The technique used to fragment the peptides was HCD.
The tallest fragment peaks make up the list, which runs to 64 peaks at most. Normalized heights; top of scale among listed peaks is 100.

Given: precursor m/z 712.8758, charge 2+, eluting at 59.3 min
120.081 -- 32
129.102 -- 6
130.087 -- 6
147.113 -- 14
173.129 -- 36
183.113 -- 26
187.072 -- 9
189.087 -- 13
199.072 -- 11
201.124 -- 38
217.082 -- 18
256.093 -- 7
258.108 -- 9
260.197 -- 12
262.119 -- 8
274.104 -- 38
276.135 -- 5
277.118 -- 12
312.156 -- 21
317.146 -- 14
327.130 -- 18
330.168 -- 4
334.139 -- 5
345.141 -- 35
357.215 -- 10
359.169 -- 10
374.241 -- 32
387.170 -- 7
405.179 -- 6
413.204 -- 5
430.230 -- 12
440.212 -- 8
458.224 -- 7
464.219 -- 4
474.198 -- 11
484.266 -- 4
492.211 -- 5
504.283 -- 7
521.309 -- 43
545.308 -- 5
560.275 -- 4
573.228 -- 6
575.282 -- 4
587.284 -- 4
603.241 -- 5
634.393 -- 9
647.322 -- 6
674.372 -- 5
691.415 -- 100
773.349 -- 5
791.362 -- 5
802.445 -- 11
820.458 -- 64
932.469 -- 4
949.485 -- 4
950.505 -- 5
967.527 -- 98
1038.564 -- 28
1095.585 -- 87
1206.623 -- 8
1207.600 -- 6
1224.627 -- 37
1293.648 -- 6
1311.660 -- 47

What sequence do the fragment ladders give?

The precursor ion (m/z 712.8758, charge 2+) has a neutral mass of 1423.737 Da.

y series, reading in from the C-terminus, initial value water plus a proton (19.018):
y1 147.113: +128.095 = K
y2 260.197: +113.084 = L/I
y3 374.241: +114.044 = N
y4 521.309: +147.068 = F
y5 634.393: +113.084 = L/I
y6 691.415: +57.022 = G
y7 820.458: +129.043 = E
y8 967.527: +147.069 = F
y9 1038.564: +71.037 = A
y10 1095.585: +57.021 = G
y11 1224.627: +129.042 = E
y12 1311.660: +87.033 = S
Interval from the last y ion to the full peptide (MH+): 113.08 = L/I

The b ions, taken from the N-terminus, build up from a proton (1.007):
b2 201.124: +200.117 = a gap that may be L/I + S, or T + V (this step gives no order)
b3 330.168: +129.044 = E
b(n) 458.224: +128.056 = a gap that may be Q, or A + G (this step gives no order)
b(n) 791.362: +333.138 = a gap that may be F + W (this step gives no order)

The peptide assignment is ISEGAFEGLFNLK, for which the calculated mass is 1423.735 Da. The mass differences alone cannot distinguish L from I.

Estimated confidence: 99%
Peak labels:
120.08,imm. F
129.10,y1-H2O
130.09,y1-NH3
147.11,y1
173.13,a2
183.11,b2-H2O
187.07,int(EG)
189.09,int(SE-CO)
199.07,int(SE-H2O)
201.12,b2
217.08,int(SE)
256.09,int(SEG-H2O)
258.11,int(EGA)
260.20,y2
262.12,int(FN)
274.10,int(SEG)
276.14,int(GAF)
277.12,int(FE)
312.16,b3-H2O
330.17,b3
334.14,int(FEG)
345.14,int(SEGA)
357.22,y3-NH3
374.24,y3
405.18,int(EGAF)
430.23,a5
440.21,b5-H2O
458.22,b5
484.27,y8 2+
504.28,y4-NH3
521.31,y4
587.28,b6-H2O
634.39,y5
647.32,y12-H2O 2+
691.42,y6
773.35,b8-H2O
791.36,b8
802.45,y7-H2O
820.46,y7
950.51,y8-NH3
967.53,y8
1038.56,y9
1095.59,y10
1206.62,y11-H2O
1207.60,y11-NH3
1224.63,y11
1293.65,y12-H2O
1311.66,y12